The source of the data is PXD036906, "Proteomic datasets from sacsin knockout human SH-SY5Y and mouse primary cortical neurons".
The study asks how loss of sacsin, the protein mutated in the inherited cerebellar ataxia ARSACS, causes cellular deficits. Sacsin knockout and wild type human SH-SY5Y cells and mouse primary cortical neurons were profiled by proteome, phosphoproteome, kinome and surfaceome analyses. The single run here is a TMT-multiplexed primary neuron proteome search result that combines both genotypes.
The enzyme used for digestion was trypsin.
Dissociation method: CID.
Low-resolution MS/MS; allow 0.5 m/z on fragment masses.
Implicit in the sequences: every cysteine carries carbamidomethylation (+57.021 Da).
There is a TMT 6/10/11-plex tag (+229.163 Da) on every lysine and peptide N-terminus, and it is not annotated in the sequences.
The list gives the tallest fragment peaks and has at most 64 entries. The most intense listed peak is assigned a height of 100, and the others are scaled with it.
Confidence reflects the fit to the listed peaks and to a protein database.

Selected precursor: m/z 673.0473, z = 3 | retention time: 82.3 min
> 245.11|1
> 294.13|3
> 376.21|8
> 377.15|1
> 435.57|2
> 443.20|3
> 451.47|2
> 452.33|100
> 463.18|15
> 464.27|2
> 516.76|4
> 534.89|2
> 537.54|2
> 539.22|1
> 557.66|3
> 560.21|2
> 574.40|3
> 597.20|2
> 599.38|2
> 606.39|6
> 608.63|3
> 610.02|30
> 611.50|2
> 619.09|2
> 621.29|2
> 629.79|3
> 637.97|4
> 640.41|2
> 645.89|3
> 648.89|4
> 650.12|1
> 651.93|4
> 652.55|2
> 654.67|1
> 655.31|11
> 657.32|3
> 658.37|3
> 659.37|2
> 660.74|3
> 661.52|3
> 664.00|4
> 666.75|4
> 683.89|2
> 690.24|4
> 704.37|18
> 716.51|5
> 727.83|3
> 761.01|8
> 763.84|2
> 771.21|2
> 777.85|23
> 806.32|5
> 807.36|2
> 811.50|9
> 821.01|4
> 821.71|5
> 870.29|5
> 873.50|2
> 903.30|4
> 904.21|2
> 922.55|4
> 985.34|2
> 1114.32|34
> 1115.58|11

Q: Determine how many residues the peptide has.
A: Peptide length = 14 residues.

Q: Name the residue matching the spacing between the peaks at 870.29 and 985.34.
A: The step is 115.05; aspartate (D) has residue mass 115.03 and matches it.

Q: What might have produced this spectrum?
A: IVVDDVDEPPVFSK [99%]

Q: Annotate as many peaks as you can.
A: 452.33 y6^2+; 1114.32 b8; 610.02 y3; 777.85 b12^2+; 704.37 b11^2+; 463.18 y2; 655.31 b10^2+; 376.21 y1; 806.32 y5; 870.29 b6; 903.30 y6; 516.76 y7^2+; 557.66 b8^2+; 574.40 y8^2+; 807.36 y5 13C; 464.27 y2 13C; 985.34 b7; 904.21 y6 13C; 377.15 y1 13C